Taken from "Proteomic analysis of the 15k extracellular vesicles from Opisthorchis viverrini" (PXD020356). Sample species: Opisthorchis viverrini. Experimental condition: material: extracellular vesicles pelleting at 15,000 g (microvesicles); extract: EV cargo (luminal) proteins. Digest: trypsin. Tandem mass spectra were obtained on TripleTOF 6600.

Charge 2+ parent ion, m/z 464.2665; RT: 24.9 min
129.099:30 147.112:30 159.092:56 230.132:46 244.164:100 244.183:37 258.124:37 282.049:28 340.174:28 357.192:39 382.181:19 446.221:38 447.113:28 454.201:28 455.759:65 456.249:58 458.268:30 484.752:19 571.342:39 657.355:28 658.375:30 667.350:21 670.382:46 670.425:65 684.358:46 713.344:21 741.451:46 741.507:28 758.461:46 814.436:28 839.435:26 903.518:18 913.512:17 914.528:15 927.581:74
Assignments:
m/z 147.112: y1+ +K
m/z 244.164: y2+ +P
m/z 458.268: y4+ +VD
m/z 571.342: y5+ +I
m/z 670.425: y6+ +V
m/z 741.451: y7+ +A
m/z 258.124: b2+ +WA
m/z 357.192: b3+ +V
m/z 684.358: b6+ +IVD
m/z 230.132: a2+
m/z 455.759: p-NH3++
m/z 159.092: W immonium
Top hit: WAVIVDPK (almost certain, 99%)
Modified residues: none
Mass error: -4.4 ppm
Bonds covered: 6 of 7
From protein: C2 domain-containing protein (T265_08582, A0A074ZD10)
Residues: 140-147
Organism: Opisthorchis viverrini
Order taken from the database: V5-D6